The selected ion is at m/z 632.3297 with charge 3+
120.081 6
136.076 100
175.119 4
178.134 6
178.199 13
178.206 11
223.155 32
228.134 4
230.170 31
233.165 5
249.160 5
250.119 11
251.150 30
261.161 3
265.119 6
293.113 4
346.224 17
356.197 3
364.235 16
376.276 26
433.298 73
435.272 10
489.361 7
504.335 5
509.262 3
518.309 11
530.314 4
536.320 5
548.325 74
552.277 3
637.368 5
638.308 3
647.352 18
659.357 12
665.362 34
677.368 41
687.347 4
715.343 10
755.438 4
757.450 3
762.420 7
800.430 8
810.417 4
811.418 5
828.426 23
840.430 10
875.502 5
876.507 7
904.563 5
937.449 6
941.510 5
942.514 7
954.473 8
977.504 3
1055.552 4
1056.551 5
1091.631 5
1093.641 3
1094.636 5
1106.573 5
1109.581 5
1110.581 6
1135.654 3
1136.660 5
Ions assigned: 136.076 -> Imm-Y, 223.155 -> a2+, 228.134 -> internal-LN, 230.170 -> cleaved tag, 251.150 -> b2+, 265.119 -> internal-EY-CO, 293.113 -> internal-EY, 346.224 -> b3-H2O+, 364.235 -> b3+, 376.276 -> y1+, 433.298 -> y2+, 435.272 -> b4+, 518.309 -> b5-H2O+, 530.314 -> y3-H2O+, 536.320 -> b5+, 548.325 -> y3+, 637.368 -> a6+, 647.352 -> b6-H2O+, 659.357 -> y4-H2O+, 665.362 -> b6+, 677.368 -> y4+, 800.430 -> a7+, 810.417 -> b7-H2O+, 828.426 -> b7+, 840.430 -> y5+, 937.449 -> y6-NH3+, 941.510 -> b8+, 954.473 -> y6+, 1055.552 -> b9+, 1056.551 -> b9+ 13C
Possible identities:
1. HIIATEYLNYEDGK(+229.16): almost certain, 99%
Modified residues: a TMT 6/10/11-plex tag on K14
Elemental formula: C83[13C]4H132N19[15N]O27
Precursor mass error: -0.1 ppm
Matched intensity: 77%
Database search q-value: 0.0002
Neutral mass: 1893.967 Da
Order not fixed by the main ion series: H1-I2

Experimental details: The sample under study is from Mus musculus. The sample: run type: fraction series; material: liver; genotype: Hlcs floxed; time: 24 h fasted; tmt mix: eGFP-injected control and iCre-injected Hlcs liver knockout; fraction: 18. Proteolysis: trypsin. Mass spectrometer Orbitrap Fusion Lumos, fragmentation HCD.